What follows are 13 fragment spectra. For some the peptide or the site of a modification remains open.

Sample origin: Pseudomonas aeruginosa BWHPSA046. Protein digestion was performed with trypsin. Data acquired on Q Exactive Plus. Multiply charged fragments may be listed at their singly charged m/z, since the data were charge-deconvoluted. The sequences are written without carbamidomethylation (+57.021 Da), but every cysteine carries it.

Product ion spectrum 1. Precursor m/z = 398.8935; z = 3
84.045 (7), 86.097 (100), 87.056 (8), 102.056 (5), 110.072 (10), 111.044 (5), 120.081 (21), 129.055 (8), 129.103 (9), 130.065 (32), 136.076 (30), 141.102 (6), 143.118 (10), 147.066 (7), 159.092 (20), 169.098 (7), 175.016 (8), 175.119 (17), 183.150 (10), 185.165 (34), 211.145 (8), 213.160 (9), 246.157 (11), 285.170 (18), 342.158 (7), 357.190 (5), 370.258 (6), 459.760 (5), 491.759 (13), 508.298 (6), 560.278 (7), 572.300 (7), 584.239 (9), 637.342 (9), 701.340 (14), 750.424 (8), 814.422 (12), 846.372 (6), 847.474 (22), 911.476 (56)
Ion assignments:
mz,ion
86.097,immonium L/I
911.476,y7
185.165,a2
847.474,y7-CH4SO
175.119,y1
701.340,y5
491.759,y8++
814.422,y6
110.072,immonium H
183.150,internal-PL-CO
213.160,b2
637.342,y5-CH4SO
211.145,internal-PL
750.424,y6-CH4SO
572.300,y4
84.045,immonium E-H2O
169.098,internal-AP
508.298,y4-CH4SO
141.102,internal-AP-CO
102.056,immonium E
459.760,y8-CH4SO++
Peptide: IVAPLEHM(+15.99)LR (almost certain)
Mods: oxidation on M8; Precursor mass error: -0.3 ppm; Share of listed intensity explained: 62%; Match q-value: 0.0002; Precursor neutral mass: 1193.659 Da

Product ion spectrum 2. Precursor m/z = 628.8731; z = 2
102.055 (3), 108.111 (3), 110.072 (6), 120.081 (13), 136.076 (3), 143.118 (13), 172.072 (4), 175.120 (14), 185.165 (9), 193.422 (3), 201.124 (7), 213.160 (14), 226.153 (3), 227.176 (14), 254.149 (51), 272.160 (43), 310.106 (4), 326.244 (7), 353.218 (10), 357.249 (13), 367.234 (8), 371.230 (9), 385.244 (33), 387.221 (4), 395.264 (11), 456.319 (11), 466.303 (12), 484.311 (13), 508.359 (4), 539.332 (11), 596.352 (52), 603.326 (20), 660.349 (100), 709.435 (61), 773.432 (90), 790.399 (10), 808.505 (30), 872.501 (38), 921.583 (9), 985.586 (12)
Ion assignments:
mz,ion
660.349,y6
773.432,y7
709.435,y7-CH4SO
596.352,y6-CH4SO
254.149,b3-H2O
272.160,b3
872.501,y8
385.244,b4
808.505,y8-CH4SO
603.326,y5
213.160,internal-LV
227.176,internal-IL
175.120,y1
357.249,a4
484.311,b5
985.586,y9
466.303,b5-H2O
539.332,y5-CH4SO
456.319,a5
921.583,y9-CH4SO
185.165,internal-LV-CO
367.234,b4-H2O
326.244,internal-ILV
201.124,internal-SI
387.221,y7++
Peptide: ASILVLGPM(+15.99)LAR (almost certain)
Mods: oxidation on M9; Precursor mass error: -0.5 ppm; Share of listed intensity explained: 87%; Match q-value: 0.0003; Precursor neutral mass: 1255.732 Da

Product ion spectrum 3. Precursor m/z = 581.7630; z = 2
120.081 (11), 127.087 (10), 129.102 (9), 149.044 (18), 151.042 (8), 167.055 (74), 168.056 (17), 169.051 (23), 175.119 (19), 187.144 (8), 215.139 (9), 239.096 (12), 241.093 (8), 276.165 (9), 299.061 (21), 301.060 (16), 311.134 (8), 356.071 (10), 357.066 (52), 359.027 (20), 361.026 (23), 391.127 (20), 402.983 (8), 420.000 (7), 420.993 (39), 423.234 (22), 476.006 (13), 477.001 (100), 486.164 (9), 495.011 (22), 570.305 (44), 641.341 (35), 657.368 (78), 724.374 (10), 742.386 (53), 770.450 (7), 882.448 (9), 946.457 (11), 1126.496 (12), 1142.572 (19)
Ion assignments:
mz,ion
742.386,y6
570.305,y4
641.341,y5
423.234,y3
175.119,y1
120.081,immonium F
946.457,y8
724.374,y6-H2O
882.448,y8-CH4SO
276.165,y2
Peptide: ESGM(+15.99)TAFFTR (almost certain)
Mods: oxidation on M4; Precursor mass error: -0.9 ppm; Share of listed intensity explained: 25%; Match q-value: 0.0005; Precursor neutral mass: 1161.511 Da

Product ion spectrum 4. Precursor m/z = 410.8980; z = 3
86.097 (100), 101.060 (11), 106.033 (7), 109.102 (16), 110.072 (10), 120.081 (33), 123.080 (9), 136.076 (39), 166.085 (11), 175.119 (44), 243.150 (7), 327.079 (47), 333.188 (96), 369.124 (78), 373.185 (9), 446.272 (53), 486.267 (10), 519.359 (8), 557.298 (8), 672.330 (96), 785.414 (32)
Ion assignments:
mz,ion
86.097,immonium L/I
333.188,y3
672.330,b6
446.272,y4
175.119,y1
785.414,b7
486.267,b4
373.185,b3
557.298,b5
Peptide: TRDIADLLSAR (almost certain)
Mods: none; Precursor mass error: -0.5 ppm; Share of listed intensity explained: 62%; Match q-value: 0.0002; Precursor neutral mass: 1229.672 Da

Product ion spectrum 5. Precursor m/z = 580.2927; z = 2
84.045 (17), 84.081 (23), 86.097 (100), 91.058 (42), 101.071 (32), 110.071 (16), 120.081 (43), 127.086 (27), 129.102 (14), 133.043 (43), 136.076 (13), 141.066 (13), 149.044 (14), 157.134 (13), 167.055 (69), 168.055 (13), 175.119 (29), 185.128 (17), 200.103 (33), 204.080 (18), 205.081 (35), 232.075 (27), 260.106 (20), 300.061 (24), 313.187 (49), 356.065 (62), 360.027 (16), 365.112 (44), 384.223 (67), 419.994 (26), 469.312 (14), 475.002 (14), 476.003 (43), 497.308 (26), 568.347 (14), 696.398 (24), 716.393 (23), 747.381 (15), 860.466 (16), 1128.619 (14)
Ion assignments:
mz,ion
86.097,immonium L/I
384.223,b4
313.187,b3
365.112,y3
133.043,immonium C(cam)
205.081,y2
101.071,immonium Q
497.308,b5
696.398,b7
185.128,b2
84.045,immonium Q-NH3
469.312,a5
568.347,b6
157.134,a2
Peptide: LAQAIAQVCAD (almost certain)
Mods: only the fixed ones; Precursor mass error: +0.5 ppm; Share of listed intensity explained: 43%; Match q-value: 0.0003; Precursor neutral mass: 1158.571 Da

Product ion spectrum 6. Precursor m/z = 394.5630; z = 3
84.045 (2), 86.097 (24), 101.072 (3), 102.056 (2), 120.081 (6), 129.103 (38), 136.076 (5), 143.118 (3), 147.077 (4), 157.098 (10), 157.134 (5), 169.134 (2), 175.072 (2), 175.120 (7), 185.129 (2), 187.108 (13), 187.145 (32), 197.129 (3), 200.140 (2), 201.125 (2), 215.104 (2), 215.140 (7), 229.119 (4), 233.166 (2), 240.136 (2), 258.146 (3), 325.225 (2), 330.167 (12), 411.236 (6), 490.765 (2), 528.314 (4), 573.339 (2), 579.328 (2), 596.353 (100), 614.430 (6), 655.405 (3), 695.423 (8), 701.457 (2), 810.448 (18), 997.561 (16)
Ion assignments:
mz,ion
86.097,immonium L/I
997.561,y8
175.120,y1
157.134,a2
655.405,y5
490.765,y8-NH3++
185.129,b2
Peptide: ALNLDLNRPR (more likely than not)
Precursor neutral mass: 1180.667 Da

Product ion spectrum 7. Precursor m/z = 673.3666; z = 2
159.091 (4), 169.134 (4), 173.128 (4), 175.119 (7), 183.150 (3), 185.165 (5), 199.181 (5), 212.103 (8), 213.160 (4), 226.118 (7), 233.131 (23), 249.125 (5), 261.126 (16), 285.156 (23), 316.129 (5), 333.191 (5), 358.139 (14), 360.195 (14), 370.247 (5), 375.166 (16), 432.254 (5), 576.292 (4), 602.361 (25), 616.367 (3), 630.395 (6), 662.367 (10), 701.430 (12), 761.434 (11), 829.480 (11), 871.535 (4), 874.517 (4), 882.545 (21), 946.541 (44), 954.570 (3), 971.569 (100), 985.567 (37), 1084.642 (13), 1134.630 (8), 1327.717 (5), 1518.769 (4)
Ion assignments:
mz,ion
971.569,y8
375.166,b3
358.139,b3-NH3
761.434,y6
662.367,y5
212.103,b2
1134.630,y9
175.119,y1
874.517,y7
Peptide: NPYPLVLTCLR (almost certain)
Mods: only the fixed ones; Precursor mass error: -2.8 ppm; Share of listed intensity explained: 35%; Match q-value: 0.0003; Precursor neutral mass: 1344.719 Da

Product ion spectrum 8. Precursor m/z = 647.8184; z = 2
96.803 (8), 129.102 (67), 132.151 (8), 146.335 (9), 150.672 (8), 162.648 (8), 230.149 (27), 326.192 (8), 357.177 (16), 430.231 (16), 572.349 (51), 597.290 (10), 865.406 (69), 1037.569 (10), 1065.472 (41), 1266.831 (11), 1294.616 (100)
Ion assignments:
mz,ion
1294.616,prec
865.406,y8
129.102,y1-H2O
1065.472,y10
230.149,b2
430.231,b4
597.290,y11++
Peptide: TKAEPQADGSYK (highly likely)
Mods: none; Precursor mass error: +1.7 ppm; Share of listed intensity explained: 70%; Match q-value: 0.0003; Precursor neutral mass: 1293.622 Da

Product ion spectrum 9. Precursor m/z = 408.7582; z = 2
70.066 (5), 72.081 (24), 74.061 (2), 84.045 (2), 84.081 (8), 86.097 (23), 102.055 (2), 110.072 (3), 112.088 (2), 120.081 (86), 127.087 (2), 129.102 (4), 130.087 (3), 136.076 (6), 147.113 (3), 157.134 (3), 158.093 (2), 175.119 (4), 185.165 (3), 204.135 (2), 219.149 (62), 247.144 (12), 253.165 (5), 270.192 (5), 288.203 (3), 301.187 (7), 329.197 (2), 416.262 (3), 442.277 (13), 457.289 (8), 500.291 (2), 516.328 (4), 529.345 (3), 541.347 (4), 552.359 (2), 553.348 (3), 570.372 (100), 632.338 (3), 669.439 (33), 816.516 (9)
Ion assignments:
mz,ion
570.372,y5
120.081,immonium F
219.149,a2
669.439,y6
72.081,immonium V
86.097,immonium L/I
247.144,b2
84.081,immonium K-NH3
457.289,y4
301.187,y3
270.192,internal-LR
70.066,immonium P
129.102,y1-H2O
516.328,b4
147.113,y1
130.087,y1-NH3
553.348,y5-NH3
204.135,y2
112.088,immonium R-NH3
Peptide: FVLRPGK (almost certain)
Mods: none; Precursor mass error: +0.1 ppm; Share of listed intensity explained: 84%; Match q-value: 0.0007; Precursor neutral mass: 815.502 Da

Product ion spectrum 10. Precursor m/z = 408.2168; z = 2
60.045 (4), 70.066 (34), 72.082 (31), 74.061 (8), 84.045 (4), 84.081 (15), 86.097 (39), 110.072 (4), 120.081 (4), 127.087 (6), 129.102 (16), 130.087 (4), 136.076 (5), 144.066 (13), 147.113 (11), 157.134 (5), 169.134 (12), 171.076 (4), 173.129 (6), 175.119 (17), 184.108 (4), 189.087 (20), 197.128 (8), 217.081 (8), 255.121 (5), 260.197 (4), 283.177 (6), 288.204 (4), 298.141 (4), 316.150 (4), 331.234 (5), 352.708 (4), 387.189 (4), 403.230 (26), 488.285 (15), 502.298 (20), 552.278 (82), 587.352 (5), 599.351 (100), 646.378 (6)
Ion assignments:
mz,ion
599.351,y5
70.066,immonium P
72.082,immonium V
403.230,y3
189.087,a2
502.298,y4
175.119,y1
169.134,internal-PV-CO
217.081,b2
74.061,immonium T
197.128,internal-PV
84.045,immonium E-H2O
Peptide: DTPVVER (highly likely)
Mods: none; Precursor mass error: +0.7 ppm; Share of listed intensity explained: 50%; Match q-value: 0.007; Precursor neutral mass: 814.419 Da

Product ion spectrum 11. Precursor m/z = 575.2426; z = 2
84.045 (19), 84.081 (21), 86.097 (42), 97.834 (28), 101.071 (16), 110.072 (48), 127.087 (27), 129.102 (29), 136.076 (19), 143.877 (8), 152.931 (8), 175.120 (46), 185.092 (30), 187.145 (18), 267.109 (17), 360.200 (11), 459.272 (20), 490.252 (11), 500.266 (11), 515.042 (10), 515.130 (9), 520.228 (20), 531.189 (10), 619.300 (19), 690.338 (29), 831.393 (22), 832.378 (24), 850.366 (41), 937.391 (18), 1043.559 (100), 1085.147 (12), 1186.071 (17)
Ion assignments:
mz,ion
175.120,y1
850.366,y7
185.092,a2
690.338,y6
520.228,y4
84.045,immonium Q-NH3
619.300,y5
101.071,immonium Q
360.200,y3
531.189,b5
Peptide: DPSCAVCGQR (almost certain)
Mods: only the fixed ones; Precursor mass error: +0.3 ppm; Share of listed intensity explained: 32%; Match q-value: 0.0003; Precursor neutral mass: 1148.471 Da

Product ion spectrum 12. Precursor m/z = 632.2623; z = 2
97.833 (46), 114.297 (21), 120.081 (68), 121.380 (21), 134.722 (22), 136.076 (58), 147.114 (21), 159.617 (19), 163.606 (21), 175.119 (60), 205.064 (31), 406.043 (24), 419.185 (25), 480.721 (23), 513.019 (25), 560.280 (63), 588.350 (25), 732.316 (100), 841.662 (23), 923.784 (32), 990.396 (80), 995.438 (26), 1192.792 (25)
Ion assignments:
mz,ion
732.316,y6
990.396,y8
175.119,y1
419.185,y3
Peptide: ICEEPTDEDR (highly likely)
Mods: only the fixed ones; Precursor mass error: +1.2 ppm; Share of listed intensity explained: 31%; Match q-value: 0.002; Precursor neutral mass: 1262.510 Da

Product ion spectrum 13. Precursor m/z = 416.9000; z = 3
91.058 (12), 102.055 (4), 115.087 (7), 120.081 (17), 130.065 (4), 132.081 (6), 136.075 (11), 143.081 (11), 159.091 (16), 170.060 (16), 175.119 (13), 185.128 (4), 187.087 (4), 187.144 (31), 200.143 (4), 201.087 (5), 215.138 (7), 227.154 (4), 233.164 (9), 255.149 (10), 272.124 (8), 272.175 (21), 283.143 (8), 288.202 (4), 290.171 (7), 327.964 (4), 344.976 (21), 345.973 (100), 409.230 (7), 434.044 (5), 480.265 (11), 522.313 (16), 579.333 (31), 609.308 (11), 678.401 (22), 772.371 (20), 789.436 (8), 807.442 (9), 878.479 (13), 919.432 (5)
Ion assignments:
mz,ion
579.333,y5
678.401,y6
272.175,a2
159.091,immonium W
522.313,y4
175.119,y1
878.479,y8
807.442,y7
272.124,internal-AAE
789.436,y7-H2O
290.171,y5++
288.202,y2
102.055,immonium E
Peptide: WIAAEVGPHLR (almost certain)
Mods: none; Precursor mass error: +0.5 ppm; Share of listed intensity explained: 33%; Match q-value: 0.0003; Precursor neutral mass: 1247.678 Da